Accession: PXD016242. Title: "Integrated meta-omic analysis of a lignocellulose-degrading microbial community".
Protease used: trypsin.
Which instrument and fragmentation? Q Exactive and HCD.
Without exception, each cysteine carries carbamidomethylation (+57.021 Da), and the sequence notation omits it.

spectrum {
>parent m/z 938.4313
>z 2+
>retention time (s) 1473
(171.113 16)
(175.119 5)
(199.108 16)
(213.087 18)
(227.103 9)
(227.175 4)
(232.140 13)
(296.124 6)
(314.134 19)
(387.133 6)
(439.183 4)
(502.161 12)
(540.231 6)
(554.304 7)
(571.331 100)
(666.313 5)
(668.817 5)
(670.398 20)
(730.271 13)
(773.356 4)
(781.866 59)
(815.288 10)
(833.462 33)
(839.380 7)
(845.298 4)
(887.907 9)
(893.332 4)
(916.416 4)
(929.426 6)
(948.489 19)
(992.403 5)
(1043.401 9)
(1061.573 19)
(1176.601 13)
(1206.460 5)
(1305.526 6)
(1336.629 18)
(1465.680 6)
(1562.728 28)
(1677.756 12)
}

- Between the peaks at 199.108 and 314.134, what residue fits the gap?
  Observed 115.026, residue mass 115.027, matched to aspartate (D).

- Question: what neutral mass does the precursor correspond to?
  The value is 1874.848 Da, the product of (m/z − 1.00728) and 2.

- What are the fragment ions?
  y1 175.119; y2 232.140; y5 571.331; y6 670.398; y7 833.462; y8 948.489; y9 1061.573; y10 1176.601; y11 1336.629; y11^2 668.817; y12 1465.680; y13 1562.728; y13^2 781.866; y14 1677.756; y14^2 839.380; y15^2 887.907; b2 199.108; b3 314.134; b5 540.231; b7 815.288; b9 1043.401; b10 1206.460; b11 1305.526; y5-NH3 554.304; y13-NH3^2 773.356; b3-H2O 296.124; a2 171.113; parent-H2O^2 929.426; internal PD 213.087; internal PE 227.103; internal PEC 387.133; internal PDPE 439.183; internal DPEC 502.161; internal PECDLD 730.271

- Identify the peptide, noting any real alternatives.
  1. TPDPECDLDYVPNKGR (confidence 99%)

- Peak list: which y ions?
  y1, y2, y5, y6, y7, y8, y9, y10, y11, y12, y13, y14 and y15.

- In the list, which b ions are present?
  b2, b3, b5, b7, b9, b10 and b11.

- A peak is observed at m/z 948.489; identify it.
  m/z 948.489 corresponds to y8, i.e. the last 8 residues (DYVPNKGR), charge 1+.